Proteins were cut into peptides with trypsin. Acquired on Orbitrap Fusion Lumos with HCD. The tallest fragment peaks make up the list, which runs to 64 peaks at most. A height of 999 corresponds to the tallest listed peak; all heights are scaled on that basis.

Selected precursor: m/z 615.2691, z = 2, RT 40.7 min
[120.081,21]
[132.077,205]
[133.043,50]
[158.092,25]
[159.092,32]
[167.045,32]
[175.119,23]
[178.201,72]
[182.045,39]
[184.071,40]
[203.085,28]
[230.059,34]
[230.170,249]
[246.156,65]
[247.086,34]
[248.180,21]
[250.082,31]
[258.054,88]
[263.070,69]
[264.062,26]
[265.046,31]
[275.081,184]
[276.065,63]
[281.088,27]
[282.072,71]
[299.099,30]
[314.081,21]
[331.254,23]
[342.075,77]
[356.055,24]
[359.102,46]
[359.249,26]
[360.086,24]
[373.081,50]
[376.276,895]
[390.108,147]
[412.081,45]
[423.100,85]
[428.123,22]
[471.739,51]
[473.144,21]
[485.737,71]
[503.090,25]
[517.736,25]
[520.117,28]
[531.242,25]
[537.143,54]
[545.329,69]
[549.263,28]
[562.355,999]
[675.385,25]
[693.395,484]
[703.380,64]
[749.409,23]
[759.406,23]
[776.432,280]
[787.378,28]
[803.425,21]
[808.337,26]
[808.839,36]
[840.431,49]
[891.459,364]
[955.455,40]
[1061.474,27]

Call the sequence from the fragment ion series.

The precursor is at m/z 615.2691, its charge is 2+, and its neutral mass is 1228.524 Da.

Take water plus a proton (19.018) as the start and read the y series from the C-terminus:
y1 376.276: +357.258 = K(+229.16)
y2 562.355: +186.079 = W
y3 693.395: +131.040 = M
y4 840.431: +147.036 = M(+15.99)
y5 955.455: +115.024 = D
Final y -> MH+: 274.08 = perhaps C(+57.02) + N (order unknown)

b-ion series, N-terminus onward, starting at 1.007 (a proton):
b2 275.081: +274.074 = perhaps C(+57.02) + N (order unknown)
b3 390.108: +115.027 = D
b4 537.143: +147.035 = M(+15.99)
From the end of the b ladder to the whole peptide (MH+, less water): 674.38 = residues not identified by this step

These steps get as far as [274.074 Da]DM(+15.99)MWK(+229.16), leaving the gaps open.

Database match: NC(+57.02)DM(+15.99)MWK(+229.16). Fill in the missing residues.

NC(+57.02) weighs 274.074, for the gap of 274.074.
The whole peptide comes to 1228.524 Da, against 1228.524 measured.

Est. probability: 99%
Assigned peaks: 133.043 (imm. C(cam)) | 159.092 (imm. W) | 230.170 (whole tag) | 247.086 (a2) | 258.054 (b2-NH3) | 263.070 (internal DM(+15.99)) | 275.081 (b2) | 276.065 (internal C(+57.02)D) | 359.249 (y1-NH3) | 373.081 (b3-NH3) | 376.276 (y1) | 390.108 (b3) | 423.100 (internal C(+57.02)DM(+15.99)) | 473.144 (b4-CH4SO) | 520.117 (b4-NH3) | 537.143 (b4) | 545.329 (y2-NH3) | 562.355 (y2) | 675.385 (y3-H2O) | 693.395 (y3) | 776.432 (y4-CH4SO) | 840.431 (y4) | 891.459 (y5-CH4SO) | 955.455 (y5)